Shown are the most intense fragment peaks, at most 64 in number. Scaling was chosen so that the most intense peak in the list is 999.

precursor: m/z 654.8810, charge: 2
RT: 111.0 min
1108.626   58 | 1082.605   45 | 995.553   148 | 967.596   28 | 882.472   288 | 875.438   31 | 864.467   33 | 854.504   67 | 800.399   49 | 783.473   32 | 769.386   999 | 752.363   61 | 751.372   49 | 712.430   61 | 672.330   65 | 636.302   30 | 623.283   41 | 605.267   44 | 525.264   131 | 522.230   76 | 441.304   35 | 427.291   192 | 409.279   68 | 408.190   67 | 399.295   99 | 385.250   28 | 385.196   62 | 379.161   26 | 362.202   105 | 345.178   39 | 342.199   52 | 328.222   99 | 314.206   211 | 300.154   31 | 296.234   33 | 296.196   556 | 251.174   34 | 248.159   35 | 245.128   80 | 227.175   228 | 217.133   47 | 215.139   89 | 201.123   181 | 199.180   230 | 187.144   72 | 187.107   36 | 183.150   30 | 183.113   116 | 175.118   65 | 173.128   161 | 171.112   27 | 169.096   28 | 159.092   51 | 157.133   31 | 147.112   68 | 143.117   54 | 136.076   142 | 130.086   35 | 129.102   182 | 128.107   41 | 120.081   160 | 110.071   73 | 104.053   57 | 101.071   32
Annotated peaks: 147.11 is y1 | 248.16 is y2 | 362.20 is y3 | 525.26 is y4 | 672.33 is y5 | 769.39 is y6 | 385.20 is y6++ | 882.47 is y7 | 995.55 is y8 | 1108.63 is y9 | 201.12 is b2 | 314.21 is b3 | 427.29 is b4 | 129.10 is y1-H2O | 130.09 is y1-NH3 | 345.18 is y3-NH3 | 751.37 is y6-H2O | 752.36 is y6-NH3 | 183.11 is b2-H2O | 296.20 is b3-H2O | 409.28 is b4-H2O | 173.13 is a2 | 399.30 is a4 | 187.14 is int TI-CO | 199.18 is int II-CO | 215.14 is int TI | 217.13 is int PF-CO | 227.18 is int II | 245.13 is int PF | 328.22 is int TII | 379.16 is int YNT | 408.19 is int PFY | 441.30 is int TIII | 522.23 is int PFYN | 623.28 is int PFYNT | 120.08 is imm F | 136.08 is imm Y
Proposed sequence: VTIIIPFYNTK
Probability: 99%
Modifications: none
Elemental formula: C64H101N13O16
Share of listed intensity explained: 83%
From protein: Teichoic acid biosynthesis protein F (BATR1942_15750, A0ABN3ZDI9)
Protein positions: 24-34
Species: Bacillus atrophaeus
Precursor neutral mass: 1307.747 Da
Order not shown by the fragments: V1-T2

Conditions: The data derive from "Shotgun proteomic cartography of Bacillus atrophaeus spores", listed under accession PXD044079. In terms of species, the sample is from Bacillus atrophaeus ATCC 9372. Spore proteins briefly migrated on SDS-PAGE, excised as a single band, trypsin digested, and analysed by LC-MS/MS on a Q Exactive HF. Peptides were produced with trypsin as the protease. Data acquired on Q Exactive HF.